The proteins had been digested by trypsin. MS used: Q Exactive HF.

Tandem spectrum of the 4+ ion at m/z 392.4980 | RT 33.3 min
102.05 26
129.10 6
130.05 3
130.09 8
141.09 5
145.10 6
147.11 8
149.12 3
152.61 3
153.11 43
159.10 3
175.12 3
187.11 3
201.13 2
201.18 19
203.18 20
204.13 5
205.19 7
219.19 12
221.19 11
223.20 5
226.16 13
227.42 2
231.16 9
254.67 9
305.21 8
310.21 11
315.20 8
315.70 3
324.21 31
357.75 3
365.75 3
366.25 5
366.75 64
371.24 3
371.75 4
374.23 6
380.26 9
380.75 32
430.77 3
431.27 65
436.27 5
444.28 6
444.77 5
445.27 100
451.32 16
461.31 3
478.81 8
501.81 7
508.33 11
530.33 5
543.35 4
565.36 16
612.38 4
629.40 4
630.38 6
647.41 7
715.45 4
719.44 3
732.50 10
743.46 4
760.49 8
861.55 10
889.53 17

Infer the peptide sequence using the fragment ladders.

Since the precursor at m/z 392.4980 has charge 4+, its neutral mass is 1565.963 Da.

Starting from water plus a proton (19.018), the y series reads from the C-terminus:
y1 451.32: +432.30 = K(+304.21)
y2 508.33: +57.01 = G
y3 565.36: +57.03 = G
From: last y ion; to: whole peptide (MH+); difference: 1001.61 = an open gap

b ladder (N-terminus first), start = proton (1.007):
b1 461.31: +460.30 = R with the terminal +304.21
b3 647.41: +186.10 = a gap, perhaps S + V
b4 760.49: +113.08 = L/I
b5 889.53: +129.04 = E

Given the precursor mass, the b ion at 889.53 and the y ion at 565.36 break bonds that are 113.09 apart: L/I

Putting the steps together: [+304.2054]-R<186.10>LELGGK[+304.2054]. This is not a full sequence. L is written for L/I.

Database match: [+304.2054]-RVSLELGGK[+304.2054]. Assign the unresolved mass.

186.10: VS, 186.100 by calculation
Total: 1565.971 Da calculated, 1565.963 Da from the precursor.

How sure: 99%
Peak labels: 445.27 is b5++ | 380.75 is b4++ | 324.21 is b3++ | 102.05 is imm E | 889.53 is b5 | 565.36 is y3 | 451.32 is y1 | 226.16 is y1++ | 508.33 is y2 | 732.50 is a4 | 254.67 is y2++ | 231.16 is b1++ | 760.49 is b4 | 305.21 is tag ion | 315.20 is b3-H2O++ | 647.41 is b3 | 501.81 is b6++ | 630.38 is b3-NH3 | 530.33 is b7++ | 436.27 is b5-H2O++ | 743.46 is b4-NH3 | 543.35 is b2-NH3 | 371.75 is b4-H2O++ | 629.40 is b3-H2O | 461.31 is b1 | 187.11 is internal VS | 315.70 is b3-NH3++